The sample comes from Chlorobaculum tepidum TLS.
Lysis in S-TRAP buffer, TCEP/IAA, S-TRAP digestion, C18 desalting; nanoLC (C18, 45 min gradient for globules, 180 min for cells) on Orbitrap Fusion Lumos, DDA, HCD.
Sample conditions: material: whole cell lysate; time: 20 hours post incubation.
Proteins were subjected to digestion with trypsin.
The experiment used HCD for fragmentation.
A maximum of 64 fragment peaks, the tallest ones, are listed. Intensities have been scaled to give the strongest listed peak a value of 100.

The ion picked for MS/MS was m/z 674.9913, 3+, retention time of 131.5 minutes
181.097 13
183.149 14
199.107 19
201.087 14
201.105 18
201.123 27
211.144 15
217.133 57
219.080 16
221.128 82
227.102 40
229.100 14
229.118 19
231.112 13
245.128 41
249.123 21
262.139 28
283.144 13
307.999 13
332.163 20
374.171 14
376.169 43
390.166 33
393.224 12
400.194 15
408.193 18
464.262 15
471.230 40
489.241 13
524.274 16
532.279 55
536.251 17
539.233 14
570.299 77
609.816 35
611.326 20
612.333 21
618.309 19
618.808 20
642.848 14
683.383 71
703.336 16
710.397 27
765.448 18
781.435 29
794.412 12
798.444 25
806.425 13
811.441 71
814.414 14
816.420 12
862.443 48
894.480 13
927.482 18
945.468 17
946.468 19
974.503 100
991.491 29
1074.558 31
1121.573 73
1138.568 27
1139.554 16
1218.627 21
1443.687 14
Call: TFM[Oxidation]ALDGYDVEKLYVDK
Probability correct: 90%
Modified residues: oxidation on M3 | Matched intensity: 14% | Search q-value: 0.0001 | Source protein: DsrF protein (dsrF, Q8KE36) | Position in protein: 70-86 | Measured neutral mass: 2021.952 Da | Stretches of unproven order: T1-F2, A4-L5, D6-V10, K12-L13, Y14-V15, D16-K17
Peak assignments:
181.097 13 ?
183.149 14 ?
199.107 19 ?
201.087 14 ?
201.105 18 ?
201.123 27 ?
211.144 15 ?
217.133 57 ?
219.080 16 ?
221.128 82 a2
227.102 40 ?
229.100 14 ?
229.118 19 ?
231.112 13 b2-H2O
245.128 41 ?
249.123 21 b2
262.139 28 y2
283.144 13 ?
307.999 13 ?
332.163 20 b3-CH4SO
374.171 14 ?
376.169 43 ?
390.166 33 ?
393.224 12 ?
400.194 15 ?
408.193 18 ?
464.262 15 ?
471.230 40 ?
489.241 13 ?
524.274 16 y4
532.279 55 ?
536.251 17 ?
539.233 14 ?
570.299 77 ?
609.816 35 ?
611.326 20 ?
612.333 21 ?
618.309 19 ?
618.808 20 ?
642.848 14 ?
683.383 71 ?
703.336 16 ?
710.397 27 ?
765.448 18 y6
781.435 29 ?
794.412 12 ?
798.444 25 ?
806.425 13 ?
811.441 71 ?
814.414 14 y14++
816.420 12 ?
862.443 48 ?
894.480 13 y7
927.482 18 ?
945.468 17 ?
946.468 19 ?
974.503 100 ?
991.491 29 ?
1074.558 31 ?
1121.573 73 ?
1138.568 27 ?
1139.554 16 ?
1218.627 21 ?
1443.687 14 y12